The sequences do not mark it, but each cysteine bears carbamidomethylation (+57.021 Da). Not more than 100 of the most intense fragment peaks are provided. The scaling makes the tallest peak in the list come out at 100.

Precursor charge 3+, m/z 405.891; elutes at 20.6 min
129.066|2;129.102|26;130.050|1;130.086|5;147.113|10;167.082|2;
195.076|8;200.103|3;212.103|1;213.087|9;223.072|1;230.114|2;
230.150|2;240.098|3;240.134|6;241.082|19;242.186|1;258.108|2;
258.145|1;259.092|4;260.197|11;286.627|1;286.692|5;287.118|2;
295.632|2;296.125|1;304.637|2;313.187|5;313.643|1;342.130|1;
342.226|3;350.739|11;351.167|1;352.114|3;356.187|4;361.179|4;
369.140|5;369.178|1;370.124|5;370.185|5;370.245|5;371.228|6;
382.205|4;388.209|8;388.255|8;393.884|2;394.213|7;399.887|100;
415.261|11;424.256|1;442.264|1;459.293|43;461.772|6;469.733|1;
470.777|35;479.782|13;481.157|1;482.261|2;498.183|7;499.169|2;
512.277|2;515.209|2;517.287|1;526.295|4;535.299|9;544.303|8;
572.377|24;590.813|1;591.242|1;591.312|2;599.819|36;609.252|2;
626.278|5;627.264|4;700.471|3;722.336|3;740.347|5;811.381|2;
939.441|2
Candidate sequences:
1) QEEEKLAQLK - 99%
Modified residues: none | Chemical formula: C52H90N14O19 | Theoretical neutral mass: 1214.6507 Da | Matched intensity: 76% | Bonds covered: 9 of 9 | Precursor neutral mass: 1214.651 Da
Explained peaks:
y1 147.113
y2 260.197
y3 388.255
y4 459.293
y4++ 230.150
y5 572.377
y5++ 286.692
y6 700.471
y6++ 350.739
y7++ 415.261
y8++ 479.782
y9++ 544.303
b2 258.108
y1-H2O 129.102
y1-NH3 130.086
y2-H2O 242.186
y3-H2O 370.245
y3-NH3 371.228
y4-NH3 442.264
y6-NH3++ 342.226
y8-H2O++ 470.777
y9-H2O++ 535.299
b2-H2O 240.098
b2-NH3 241.082
b3-H2O 369.140
b3-NH3 370.124
b4-H2O 498.183
b4-NH3 499.169
b5-H2O 626.278
b5-NH3 627.264
b5-H2O++ 313.643
b6-NH3 740.347
b6-H2O++ 370.185
b7-NH3 811.381
b8-NH3 939.441
b8-H2O++ 469.733
a2 230.114
prec-H2O+++ 399.887
int. AQ 200.103
int. EK-H2O 240.134
int. EK 258.145
int. EE 259.092
int. LAQ 313.187

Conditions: Sample conditions: run type: standard. For these spectra the fragmentation method was HCD. These are synthetic peptides, not a digest.